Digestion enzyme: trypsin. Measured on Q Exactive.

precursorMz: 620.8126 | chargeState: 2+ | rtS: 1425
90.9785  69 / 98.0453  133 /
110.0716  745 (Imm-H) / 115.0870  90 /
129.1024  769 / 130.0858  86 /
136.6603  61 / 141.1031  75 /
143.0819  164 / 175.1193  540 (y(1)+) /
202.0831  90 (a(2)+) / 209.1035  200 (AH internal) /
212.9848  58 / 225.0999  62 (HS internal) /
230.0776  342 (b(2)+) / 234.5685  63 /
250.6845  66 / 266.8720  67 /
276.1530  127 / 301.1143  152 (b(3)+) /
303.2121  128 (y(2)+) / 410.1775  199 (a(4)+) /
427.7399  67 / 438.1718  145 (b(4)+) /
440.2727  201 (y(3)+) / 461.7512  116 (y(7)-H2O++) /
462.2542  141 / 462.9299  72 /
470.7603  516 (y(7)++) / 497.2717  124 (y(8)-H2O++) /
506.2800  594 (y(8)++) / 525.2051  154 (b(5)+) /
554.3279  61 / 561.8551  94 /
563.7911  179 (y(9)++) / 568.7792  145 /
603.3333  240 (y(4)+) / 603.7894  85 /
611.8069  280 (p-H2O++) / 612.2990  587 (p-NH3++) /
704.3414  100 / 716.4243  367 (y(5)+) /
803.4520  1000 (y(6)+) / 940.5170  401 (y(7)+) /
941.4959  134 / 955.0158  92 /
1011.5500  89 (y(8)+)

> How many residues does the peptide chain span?
10 residues in total.

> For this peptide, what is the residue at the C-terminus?
Arginine (R).

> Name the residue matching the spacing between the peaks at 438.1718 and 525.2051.
The interval measures 87.0333 and matches serine (S), residue mass 87.0320.

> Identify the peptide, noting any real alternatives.
NDAHSLYHKR (prob. 99%)

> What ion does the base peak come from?
The peak at m/z 803.4520 belongs to y(6)+, i.e. the last 6 residues (SLYHKR), charge 1+.

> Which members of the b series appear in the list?
b2, b3, b4 and b5.

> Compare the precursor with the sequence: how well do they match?
The mass error is -0.2 ppm, as the calculated m/z is 620.8127.

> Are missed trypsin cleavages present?
Missed cleavage count: 1; located after K9.